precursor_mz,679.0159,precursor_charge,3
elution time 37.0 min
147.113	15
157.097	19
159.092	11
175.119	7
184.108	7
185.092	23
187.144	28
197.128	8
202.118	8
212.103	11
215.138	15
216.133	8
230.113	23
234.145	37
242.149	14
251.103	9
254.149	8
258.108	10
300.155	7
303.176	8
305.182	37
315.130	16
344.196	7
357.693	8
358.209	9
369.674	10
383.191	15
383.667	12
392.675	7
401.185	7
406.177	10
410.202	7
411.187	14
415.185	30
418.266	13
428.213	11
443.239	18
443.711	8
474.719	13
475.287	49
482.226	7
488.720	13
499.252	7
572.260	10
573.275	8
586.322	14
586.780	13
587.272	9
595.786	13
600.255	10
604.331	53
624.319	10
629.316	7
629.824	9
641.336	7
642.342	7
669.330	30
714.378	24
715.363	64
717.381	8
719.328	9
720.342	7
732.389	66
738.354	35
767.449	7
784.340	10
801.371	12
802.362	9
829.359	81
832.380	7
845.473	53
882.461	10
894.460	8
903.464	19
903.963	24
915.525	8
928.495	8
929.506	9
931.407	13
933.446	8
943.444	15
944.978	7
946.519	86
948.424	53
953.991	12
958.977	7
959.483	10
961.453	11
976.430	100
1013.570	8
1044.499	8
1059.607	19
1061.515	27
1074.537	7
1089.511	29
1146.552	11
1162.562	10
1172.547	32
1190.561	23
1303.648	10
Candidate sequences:
- (cam)-ATGRPEC(cam)FLTIQEGLASK (75%)
Neutral mass: 2034.026 Da
Marked peaks: 147.113 = y1 | 187.144 = int(LT-28) | 197.128 = int(LT-18) | 202.118 = a2 | 212.103 = b2-18 | 215.138 = int(LT) | 216.133 = y2-18 | 230.113 = b2 | 234.145 = y2 | 242.149 = int(IQ) | 258.108 = int(QE) | 300.155 = int(EGL) | 305.182 = y3 | 315.130 = int(QEG) | 357.693 = y7-18^2 | 406.177 = b7-18^2 | 415.185 = b7^2 | 418.266 = y4 | 428.213 = int(IQEG) | 443.239 = b4 | 475.287 = y5 | 488.720 = b8^2 | 586.322 = y6-18 | 586.780 = b10-18^2 | 587.272 = b10-17^2 | 595.786 = b10^2 | 604.331 = y6 | 641.336 = a6 | 669.330 = b6 | 714.378 = y7-18 | 715.363 = y7-17 | 732.389 = y7 | 801.371 = a7 | 829.359 = b7 | 845.473 = y8 | 894.460 = y16-18^2 | 903.464 = y16^2 | 903.963 = y16^2 13C | 946.519 = y9 | 953.991 = y17^2 | 976.430 = b8 | 1059.607 = y10 | 1061.515 = a9 | 1089.511 = b9 | 1162.562 = a10 | 1172.547 = b10-18 | 1190.561 = b10 | 1303.648 = b11

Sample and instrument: Sample origin: Homo sapiens. Experimental condition: strain: HEK293T; material: cells; treatment: paclitaxel (mitotic arrest); time: mitosis; medium: DMEM with 10% fetal bovine serum; extract: anti-FLAG immunoprecipitation, in-gel digest. Enzyme: trypsin. Run on Q Exactive HF, fragmented with HCD.